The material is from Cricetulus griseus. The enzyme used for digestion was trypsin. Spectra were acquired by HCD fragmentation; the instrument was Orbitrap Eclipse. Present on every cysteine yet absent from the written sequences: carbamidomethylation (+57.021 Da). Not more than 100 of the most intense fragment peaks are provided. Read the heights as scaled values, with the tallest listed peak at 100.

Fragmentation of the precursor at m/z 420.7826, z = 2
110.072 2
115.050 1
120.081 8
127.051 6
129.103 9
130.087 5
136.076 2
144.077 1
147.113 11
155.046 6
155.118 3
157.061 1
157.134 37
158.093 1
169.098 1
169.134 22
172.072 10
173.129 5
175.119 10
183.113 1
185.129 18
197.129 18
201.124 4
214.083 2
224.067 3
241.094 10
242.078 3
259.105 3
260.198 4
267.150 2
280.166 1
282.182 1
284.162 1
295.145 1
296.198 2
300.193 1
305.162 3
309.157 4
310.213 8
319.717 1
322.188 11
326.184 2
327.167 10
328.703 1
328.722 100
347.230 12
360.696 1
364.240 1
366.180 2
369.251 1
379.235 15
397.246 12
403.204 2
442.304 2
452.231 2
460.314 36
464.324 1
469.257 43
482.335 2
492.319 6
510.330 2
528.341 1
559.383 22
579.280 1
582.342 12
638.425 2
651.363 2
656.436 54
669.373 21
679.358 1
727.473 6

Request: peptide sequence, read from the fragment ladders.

Precursor at m/z 420.7826 and 2+, hence neutral mass 839.551 Da.

y series | from C-terminus | start H2O + H+ (19.018):
y1 147.113: +128.095 = K
y2 260.198: +113.085 = L/I
y3 347.230: +87.032 = S
y4 460.314: +113.084 = L/I
y5 559.383: +99.069 = V
y6 656.436: +97.053 = P
y7 727.473: +71.037 = A
Step from the last y ion to MH+: 113.08 = L/I

Reading the b ions from the N-terminus, with a proton (1.007) as the start:
b2 185.129: +184.122 = a gap that fits A + L/I (order open)
b3 282.182: +97.053 = P

The peptide comes out as LAPVLSIK, calculated mass 839.548 Da. Note that the steps do not separate L from I.

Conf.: 99%
Ions assigned:
129.103: y1-H2O
130.087: y1-NH3
147.113: y1
157.134: a2
169.098: int. AP
169.134: int. PV-CO
173.129: int. LS-CO
183.113: int. LS-H2O
185.129: b2
197.129: int. PV
201.124: int. LS
260.198: y2
282.182: b3
300.193: int. VLS
310.213: int. PVL
319.717: y6-H2O++
328.722: y6++
347.230: y3
364.240: y7++
397.246: int. PVLS
442.304: y4-H2O
460.314: y4
510.330: int. PVLSI
559.383: y5
638.425: y6-H2O
656.436: y6
727.473: y7
Likely also present: GNSLFFR [z=2] - b2 172.072, y1 175.119, b3 259.105, y2 322.188, y3 469.257, y4 582.342, y5 669.373